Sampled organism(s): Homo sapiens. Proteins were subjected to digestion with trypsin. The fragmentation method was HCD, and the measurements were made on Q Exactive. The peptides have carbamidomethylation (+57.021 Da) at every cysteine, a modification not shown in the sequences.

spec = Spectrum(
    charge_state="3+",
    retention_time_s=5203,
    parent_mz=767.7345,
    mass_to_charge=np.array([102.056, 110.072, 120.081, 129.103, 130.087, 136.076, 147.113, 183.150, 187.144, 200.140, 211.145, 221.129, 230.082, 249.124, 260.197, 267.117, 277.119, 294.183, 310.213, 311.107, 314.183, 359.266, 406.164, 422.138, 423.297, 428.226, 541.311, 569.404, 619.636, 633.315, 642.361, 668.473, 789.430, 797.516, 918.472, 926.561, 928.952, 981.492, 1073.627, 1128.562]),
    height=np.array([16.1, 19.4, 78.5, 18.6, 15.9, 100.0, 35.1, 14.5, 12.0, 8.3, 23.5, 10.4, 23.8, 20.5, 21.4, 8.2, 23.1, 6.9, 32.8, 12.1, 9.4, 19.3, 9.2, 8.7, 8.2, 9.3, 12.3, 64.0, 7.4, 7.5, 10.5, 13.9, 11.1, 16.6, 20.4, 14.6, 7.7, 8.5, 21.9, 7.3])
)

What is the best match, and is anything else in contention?
#1 K[GG]ANITFEYM[Oxidation]FEEVPIVIK: firm, 99%

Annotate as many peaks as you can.
136.076 [immonium Y], 120.081 [immonium F], 569.404 [y5], 147.113 [y1], 310.213 [int VPI], 211.145 [int PI], 277.119 [int FE], 1073.627 [y9], 260.197 [y2], 249.124 [int TF], 918.472 [b7], 359.266 [y3], 129.103 [y1-H2O], 797.516 [y7], 102.056 [immonium E], 130.087 [y1-NH3], 926.561 [y8], 183.150 [int PI-CO], 668.473 [y6], 541.311 [b4], 311.107 [int YM[Oxidation]], 789.430 [b6], 642.361 [b5], 221.129 [int TF-CO], 314.183 [b2], 428.226 [b3], 406.164 [int FEE], 423.297 [int PIVI]

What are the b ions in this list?
b2, b3, b4, b5, b6 and b7.

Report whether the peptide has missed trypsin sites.
Missed cleavages: none.

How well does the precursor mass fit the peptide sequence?
Computed m/z 767.7327, giving +2.4 ppm error.